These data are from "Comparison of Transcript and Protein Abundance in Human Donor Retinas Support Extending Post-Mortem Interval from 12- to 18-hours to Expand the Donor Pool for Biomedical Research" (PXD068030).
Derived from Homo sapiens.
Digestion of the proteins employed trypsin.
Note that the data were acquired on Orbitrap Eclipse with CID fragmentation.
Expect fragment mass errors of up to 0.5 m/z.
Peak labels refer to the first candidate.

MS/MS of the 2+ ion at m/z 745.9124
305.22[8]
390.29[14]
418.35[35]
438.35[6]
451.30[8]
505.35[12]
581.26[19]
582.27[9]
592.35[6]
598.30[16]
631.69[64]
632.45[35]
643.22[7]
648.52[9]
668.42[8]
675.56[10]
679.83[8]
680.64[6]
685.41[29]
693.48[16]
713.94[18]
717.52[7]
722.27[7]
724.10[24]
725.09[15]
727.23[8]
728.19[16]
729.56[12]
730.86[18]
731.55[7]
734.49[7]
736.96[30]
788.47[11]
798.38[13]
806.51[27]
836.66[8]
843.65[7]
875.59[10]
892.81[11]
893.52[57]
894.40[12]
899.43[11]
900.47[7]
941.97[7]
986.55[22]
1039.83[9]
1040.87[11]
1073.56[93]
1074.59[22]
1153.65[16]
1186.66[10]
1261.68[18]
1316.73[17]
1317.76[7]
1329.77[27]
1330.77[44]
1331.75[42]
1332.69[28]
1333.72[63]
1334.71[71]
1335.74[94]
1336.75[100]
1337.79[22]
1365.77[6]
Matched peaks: 598.30 is y4+, 685.41 is y5+ +S, 798.38 is y6+ +I, 899.43 is y7+ +T, 986.55 is y8+ +S, 1073.56 is y9+ +S, 418.35 is b1+ +[+304.2071]-L, 505.35 is b2+ +S, 592.35 is b3+ +S, 693.48 is b4+ +T, 806.51 is b5+ +I, 893.52 is b6+ +S, 1153.65 is b8+ +PY, 1316.73 is b9+ +Y, 581.26 is y4-NH3+, 668.42 is y5-NH3+, 675.56 is b4-H2O+, 788.47 is b5-H2O+, 875.59 is b6-H2O+, 390.29 is a1+, 736.96 is precursor-H2O++, 582.27 is y4-NH3+ isotope, 894.40 is b6+ isotope, 900.47 is y7+ isotope, 1074.59 is y9+ isotope, 1317.76 is b9+ isotope
First choice: [+304.2071]-LSSTISPYYR
Confidence: 99%
Other possibilities: nothing close
Modifications: a TMTpro tag on the N-terminus
Chemical formula: C62[13C]7H108N14[15N]2O20
Share of listed intensity explained: 38%
Cleavages seen: 8 of 9
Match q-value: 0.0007
Protein match: Alpha-crystallin A chain (CRYAA, P02489)
Termini: one end was not made by the enzyme